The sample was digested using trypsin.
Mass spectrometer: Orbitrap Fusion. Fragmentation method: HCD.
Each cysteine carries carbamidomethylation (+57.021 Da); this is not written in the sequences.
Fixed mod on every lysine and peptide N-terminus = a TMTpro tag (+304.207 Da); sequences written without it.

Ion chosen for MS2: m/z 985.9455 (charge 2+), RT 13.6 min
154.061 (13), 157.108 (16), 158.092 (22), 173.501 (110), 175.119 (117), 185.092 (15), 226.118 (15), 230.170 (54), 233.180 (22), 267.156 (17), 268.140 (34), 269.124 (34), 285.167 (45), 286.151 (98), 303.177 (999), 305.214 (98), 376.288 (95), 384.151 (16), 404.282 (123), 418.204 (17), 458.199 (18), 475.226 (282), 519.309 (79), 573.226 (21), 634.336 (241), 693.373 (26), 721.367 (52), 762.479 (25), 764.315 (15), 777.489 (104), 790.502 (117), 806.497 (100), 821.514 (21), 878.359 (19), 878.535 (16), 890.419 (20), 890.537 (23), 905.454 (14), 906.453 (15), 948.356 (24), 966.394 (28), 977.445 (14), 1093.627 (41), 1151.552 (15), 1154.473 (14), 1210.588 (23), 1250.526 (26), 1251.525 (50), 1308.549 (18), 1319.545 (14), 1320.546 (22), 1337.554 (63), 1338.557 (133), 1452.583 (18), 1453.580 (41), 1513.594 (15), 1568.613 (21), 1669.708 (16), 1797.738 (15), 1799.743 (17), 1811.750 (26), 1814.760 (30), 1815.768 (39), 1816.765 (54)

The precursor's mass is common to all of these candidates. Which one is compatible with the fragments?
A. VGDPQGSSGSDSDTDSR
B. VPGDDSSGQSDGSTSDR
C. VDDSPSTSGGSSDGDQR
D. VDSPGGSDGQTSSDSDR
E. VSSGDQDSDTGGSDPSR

Answer: C
Per candidate, the matched b and y ions number 2 for A, 2 for B, 14 for C, 5 for D and 2 for E.

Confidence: 0.99
Annotation:
m/z 175.119: y1+
m/z 303.177: y2+
m/z 418.204: y3+
m/z 475.226: y4+
m/z 764.315: y7+
m/z 878.359: y9+
m/z 1250.526: y13+
m/z 1337.554: y14+
m/z 1452.583: y15+
m/z 404.282: b1+
m/z 519.309: b2+
m/z 634.336: b3+
m/z 721.367: b4+
m/z 905.454: b6+
m/z 157.108: y1-H2O+
m/z 158.092: y1-NH3+
m/z 285.167: y2-H2O+
m/z 286.151: y2-NH3+
m/z 458.199: y4-NH3+
m/z 573.226: y5-NH3+
m/z 948.356: y10-NH3+
m/z 1319.545: y14-H2O+
m/z 376.288: a1+
m/z 693.373: a4+
m/z 185.092: internal SP
m/z 305.214: whole tag
m/z 906.453: b6+ iso1
m/z 1320.546: y14-H2O+ iso1